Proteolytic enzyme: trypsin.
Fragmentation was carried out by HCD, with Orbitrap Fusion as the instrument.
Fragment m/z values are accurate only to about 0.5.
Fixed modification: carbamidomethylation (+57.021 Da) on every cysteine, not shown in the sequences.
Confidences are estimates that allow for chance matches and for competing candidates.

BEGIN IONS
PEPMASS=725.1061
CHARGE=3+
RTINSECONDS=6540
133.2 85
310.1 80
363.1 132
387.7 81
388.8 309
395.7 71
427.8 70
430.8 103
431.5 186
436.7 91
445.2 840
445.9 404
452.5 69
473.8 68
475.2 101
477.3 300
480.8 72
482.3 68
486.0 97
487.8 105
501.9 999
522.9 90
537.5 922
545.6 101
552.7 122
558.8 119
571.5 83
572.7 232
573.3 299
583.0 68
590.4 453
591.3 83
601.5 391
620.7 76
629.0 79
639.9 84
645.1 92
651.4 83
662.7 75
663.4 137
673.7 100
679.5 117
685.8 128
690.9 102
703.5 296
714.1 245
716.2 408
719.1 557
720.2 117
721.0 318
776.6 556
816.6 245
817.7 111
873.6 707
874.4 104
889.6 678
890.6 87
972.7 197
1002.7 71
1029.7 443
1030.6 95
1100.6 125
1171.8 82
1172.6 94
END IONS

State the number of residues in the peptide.
Its length is 21 residues.

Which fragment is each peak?
477.3: y4
590.4: y5
703.5: y6
816.6: y7
873.6: y8
972.7: y9
1029.7: y10
1100.6: y11
1171.8: y12
663.4: b6
776.6: b7
388.8: b7++
889.6: b8
445.2: b8++
1002.7: b9
501.9: b9++
537.5: b10++
601.5: b12++
651.4: b13++
679.5: b14++
573.3: b11++ or y5-NH3
719.1: p-H2O+++
591.3: y5 M+1
817.7: y7 M+1
874.4: y8 M+1
890.6: b8 M+1
1030.6: y10 M+1

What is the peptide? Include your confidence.
1. RNPVPVLLIAAGVGLLLNGMR: 99%

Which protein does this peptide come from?
DUF3618 domain-containing protein (BK022_06145, A0A1S1PBI9), residues 61 to 81.